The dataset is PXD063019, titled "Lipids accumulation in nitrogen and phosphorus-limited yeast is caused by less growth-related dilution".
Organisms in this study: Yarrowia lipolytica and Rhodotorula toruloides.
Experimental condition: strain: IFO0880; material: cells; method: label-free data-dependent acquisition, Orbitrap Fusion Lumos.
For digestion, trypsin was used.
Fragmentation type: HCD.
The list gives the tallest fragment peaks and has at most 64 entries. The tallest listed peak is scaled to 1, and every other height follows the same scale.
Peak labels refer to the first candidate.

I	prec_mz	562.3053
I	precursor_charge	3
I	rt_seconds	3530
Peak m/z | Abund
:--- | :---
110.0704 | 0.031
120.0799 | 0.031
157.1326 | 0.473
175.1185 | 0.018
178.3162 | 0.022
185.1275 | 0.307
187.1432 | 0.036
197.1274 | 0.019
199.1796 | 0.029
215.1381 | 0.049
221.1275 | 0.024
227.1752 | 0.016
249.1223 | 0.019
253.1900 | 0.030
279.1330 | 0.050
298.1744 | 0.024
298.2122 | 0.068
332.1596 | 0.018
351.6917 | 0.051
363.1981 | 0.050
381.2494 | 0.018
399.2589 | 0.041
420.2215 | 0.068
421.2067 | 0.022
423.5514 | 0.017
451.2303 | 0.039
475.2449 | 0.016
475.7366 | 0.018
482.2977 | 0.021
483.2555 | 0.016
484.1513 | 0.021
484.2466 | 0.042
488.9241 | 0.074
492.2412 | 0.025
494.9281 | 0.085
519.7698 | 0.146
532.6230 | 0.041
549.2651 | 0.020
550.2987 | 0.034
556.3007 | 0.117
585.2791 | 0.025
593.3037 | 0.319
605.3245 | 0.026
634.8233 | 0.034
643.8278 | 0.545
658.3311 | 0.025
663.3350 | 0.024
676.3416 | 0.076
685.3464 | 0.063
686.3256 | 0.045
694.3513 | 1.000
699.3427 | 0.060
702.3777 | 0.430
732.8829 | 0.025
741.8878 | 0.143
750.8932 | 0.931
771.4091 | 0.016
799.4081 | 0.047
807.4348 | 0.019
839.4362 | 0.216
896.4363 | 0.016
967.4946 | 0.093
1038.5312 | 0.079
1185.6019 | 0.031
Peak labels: y1 (175.1185) | y3 (363.1981) | y4 (492.2412) | y5 (605.3245) | y6 (702.3777) | y6++ (351.6917) | y7 (839.4362) | y7++ (420.2215) | y8 (967.4946) | y8++ (484.2466) | y9 (1038.5312) | y9++ (519.7698) | y10 (1185.6019) | y10++ (593.3037) | y11++ (643.8278) | y12++ (694.3513) | y13++ (750.8932) | y14++ (807.4348) | b2 (185.1275) | b3 (298.2122) | b4 (399.2589) | y6-NH3 (685.3464) | y8-H2O++ (475.2449) | y8-NH3++ (475.7366) | y11-H2O++ (634.8233) | y13-H2O++ (741.8878) | b4-H2O (381.2494) | b5-H2O (482.2977) | a2 (157.1326) | prec-H2O+++ (556.3007) | internal LT-CO (187.1432) | internal LT-H2O (197.1274) | internal LL-CO (199.1796) | internal LT (215.1381) | internal TF-CO (221.1275) | internal LL (227.1752) | internal TF (249.1223) | internal TTFA (421.2067) | imm(H) (110.0704) | imm(F) (120.0799)
Peptide call: ALLTTFAQHPLESTR - confident
Calculated mass: 1683.8944 Da
Error: -0.2 ppm
Explained intensity: 87%
Bonds covered: 13 of 14
Order not fixed by the main ion series: S13-T14